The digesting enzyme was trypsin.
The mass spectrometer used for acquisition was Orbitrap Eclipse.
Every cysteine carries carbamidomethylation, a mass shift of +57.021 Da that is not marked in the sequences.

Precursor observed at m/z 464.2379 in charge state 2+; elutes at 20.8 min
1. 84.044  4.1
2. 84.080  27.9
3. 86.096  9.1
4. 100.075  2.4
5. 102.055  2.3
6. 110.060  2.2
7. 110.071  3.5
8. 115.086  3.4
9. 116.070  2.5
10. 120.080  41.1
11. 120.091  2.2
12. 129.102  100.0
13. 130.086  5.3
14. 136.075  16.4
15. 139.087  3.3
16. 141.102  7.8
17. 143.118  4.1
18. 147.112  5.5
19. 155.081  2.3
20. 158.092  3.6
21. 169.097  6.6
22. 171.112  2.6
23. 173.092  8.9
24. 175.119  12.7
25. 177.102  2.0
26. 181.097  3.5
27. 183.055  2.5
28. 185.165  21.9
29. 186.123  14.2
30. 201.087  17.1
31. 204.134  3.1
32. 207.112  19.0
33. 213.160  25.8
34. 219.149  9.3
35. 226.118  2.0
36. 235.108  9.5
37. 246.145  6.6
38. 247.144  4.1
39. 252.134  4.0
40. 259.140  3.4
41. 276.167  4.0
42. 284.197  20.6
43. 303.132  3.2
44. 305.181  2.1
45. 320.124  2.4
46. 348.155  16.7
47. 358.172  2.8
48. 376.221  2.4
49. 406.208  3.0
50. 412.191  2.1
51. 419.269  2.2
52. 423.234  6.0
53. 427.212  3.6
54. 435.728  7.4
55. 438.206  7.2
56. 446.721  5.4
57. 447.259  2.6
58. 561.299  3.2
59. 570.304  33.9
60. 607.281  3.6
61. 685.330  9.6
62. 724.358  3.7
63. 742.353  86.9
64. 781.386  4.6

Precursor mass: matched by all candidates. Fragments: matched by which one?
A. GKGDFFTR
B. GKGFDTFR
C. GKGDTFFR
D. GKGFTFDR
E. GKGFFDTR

Answer: A
Matched b and y ions by option: 9 for A, 6 for B, 7 for C, 5 for D and 6 for E.

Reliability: almost certain
Ions assigned: 84.080 is K-NH3 immonium | 120.080 is F immonium | 158.092 is y1-NH3 | 169.097 is b2-NH3 | 175.119 is y1 | 186.123 is b2 | 226.118 is b3-NH3 | 259.140 is y2-NH3 | 276.167 is y2 | 320.124 is int. GDF | 358.172 is b4 | 406.208 is y3-NH3 | 423.234 is y3 | 427.212 is y7-NH3++ | 435.728 is y7++ | 570.304 is y4 | 685.330 is y5 | 742.353 is y6
Probably mixed in: FGYNAATGK/2 at m/z 464.73, with 147.112 is y1 | 204.134 is y2 | 305.181 is y3 | 376.221 is y4 | 447.259 is y5 | 561.299 is y6 | 724.358 is y7 | 781.386 is y8